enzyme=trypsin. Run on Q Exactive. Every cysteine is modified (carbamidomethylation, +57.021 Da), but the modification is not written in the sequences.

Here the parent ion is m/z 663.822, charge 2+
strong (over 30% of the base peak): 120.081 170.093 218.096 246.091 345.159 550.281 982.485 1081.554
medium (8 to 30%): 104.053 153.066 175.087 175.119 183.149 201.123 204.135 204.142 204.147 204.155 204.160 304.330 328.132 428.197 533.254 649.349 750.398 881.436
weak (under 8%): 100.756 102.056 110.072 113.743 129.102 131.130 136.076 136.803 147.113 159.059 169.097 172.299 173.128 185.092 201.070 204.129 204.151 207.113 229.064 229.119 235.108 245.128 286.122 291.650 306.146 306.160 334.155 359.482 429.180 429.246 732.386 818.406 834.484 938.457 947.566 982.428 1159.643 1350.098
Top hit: NMVTMTVPFMR
ID confidence: very high
Chemical formula: C57H95N15O15S3
Theoretical neutral mass: 1325.6294 Da
Bond coverage: 8 of 10
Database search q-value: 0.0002
Measured neutral mass: 1325.629 Da
Ion assignments:
imm(M)	104.053
imm(F)	120.081
internal VT-CO	173.128
y1+	175.119
internal VT	201.123
a2+	218.096
b2-NH3+	229.064
internal PF	245.128
b2+	246.091
y2+	306.160
b3-NH3+	328.132
b3+	345.159
b4-H2O+	428.197
b4-NH3+	429.180
y4-NH3+	533.254
y4+	550.281
y5+	649.349
y6-H2O+	732.386
y6+	750.398
y7+	881.436
y8+	982.485
y9+	1081.554